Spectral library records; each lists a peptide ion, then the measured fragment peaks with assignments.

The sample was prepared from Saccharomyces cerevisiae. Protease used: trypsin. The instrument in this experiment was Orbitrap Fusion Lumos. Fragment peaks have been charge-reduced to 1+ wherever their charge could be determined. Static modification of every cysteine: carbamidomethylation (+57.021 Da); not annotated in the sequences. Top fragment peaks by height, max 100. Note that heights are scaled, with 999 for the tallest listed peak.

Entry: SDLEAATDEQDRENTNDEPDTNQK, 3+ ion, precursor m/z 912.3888
184.9753 <116>
201.1234 <117> [internal-DL-CO]
203.0663 <358> [b2]
211.1070 <119>
213.0871 <162> [internal-PD]
215.1392 <216> [internal-LE-CO]
217.6240 <115>
220.8454 <117>
223.8883 <147>
225.9833 <127>
228.9234 <115>
229.1181 <162> [internal-DL]
243.1100 <184> [internal-NQ]
243.1341 <559> [internal-LE]
257.1613 <155> [y2-H2O]
258.1447 <265> [y2-NH3]
270.1447 <153>
275.1725 <172> [y2]
307.9594 <120>
309.3958 <119>
314.1343 <158> [internal-PDT]
314.1704 <185> [internal-LEA]
316.1506 <526> [b3]
369.3184 <120>
372.1898 <246> [y3-NH3]
389.2160 <251> [y3]
428.1766 <134> [internal-PDTN]
445.1963 <210> [b4]
490.2622 <453> [y4]
516.2321 <170> [b5]
528.1879 <126>
551.6000 <127>
556.2361 <187> [internal-PDTNQ]
563.6877 <121>
685.3169 <187> [y6-NH3]
702.3425 <999> [y6]
780.8498 <202> [y13²⁺]
813.3751 <165> [y7-H2O]
821.7100 <159>
831.3797 <328> [y7]
893.8799 <141> [y15-NH3²⁺]
902.3939 <136> [y15²⁺]
966.9128 <479> [y16²⁺]
1000.5131 <146>
1007.1226 <183>
1024.4260 <195> [y17²⁺]
1060.4434 <170> [b10]
1136.9797 <159> [y20-H2O²⁺]
1161.5076 <188> [y10]
1197.6136 <149>
1210.5046 <329> [y21²⁺]
1318.5205 <193>
1389.5562 <167>
1447.5602 <231>
1460.5897 <227>
1518.5935 <370>
1557.6512 <170> [b14-NH3]
1589.6357 <528>
1730.6742 <215>
2148.8918 <926> [y18]
2218.9294 <824>
2289.9614 <937>
Match probability: 0.99

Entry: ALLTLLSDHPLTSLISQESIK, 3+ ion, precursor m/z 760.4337
185.1286 <413> [b2]
185.1647 <117>
186.1562 <41>
187.1441 <139> [internal-LT-CO]
197.1283 <44> [internal-LT-H2O]
197.4492 <52>
199.1801 <48>
215.1392 <193> [internal-LT]
216.0980 <62> [internal-SQ]
221.1292 <43>
225.9456 <44>
233.1288 <90>
251.8629 <43>
253.0930 <41> [internal-DH]
258.6694 <43>
261.1240 <124>
279.1712 <73>
293.0337 <44>
298.2135 <65> [b3]
309.1578 <62>
310.2136 <135> [internal-LLT-H2O]
328.2212 <46> [internal-LLT]
331.1980 <296>
340.1259 <80> [internal-SDH]
347.2295 <89> [y3]
381.2506 <140> [b4-H2O]
390.1651 <68>
399.2602 <135> [b4]
418.1716 <54>
446.2255 <53>
453.2082 <75> [internal-LSDH]
471.6957 <49>
476.2712 <58> [y4]
494.3320 <66> [b5-H2O]
566.2953 <52>
568.2839 <69>
639.3525 <51>
667.3422 <85>
691.3641 <279> [y6]
775.3825 <57>
800.4158 <159>
804.4468 <148> [y7]
877.4948 <51>
908.4421 <125>
917.5343 <112> [y8]
926.4601 <187>
965.5053 <53>
982.5406 <89> [y18-H2O²⁺]
1004.5612 <125> [y9]
1005.2439 <60>
1005.4124 <59>
1005.5243 <69>
1039.0837 <136> [y19-H2O²⁺]
1043.5446 <66>
1105.6125 <133> [y10]
1196.7496 <53>
1218.6956 <99> [y11]
1291.7283 <76>
1315.7500 <999> [y12]
1535.5068 <51>
1654.8658 <317> [y15]
1767.1069 <54>
1767.9532 <506> [y16]
1843.4590 <57>
1852.7546 <48>
1881.0367 <351> [y17]
1982.0859 <758> [y18]
1983.9276 <58>
2095.1694 <626> [y19]
Match probability: 0.99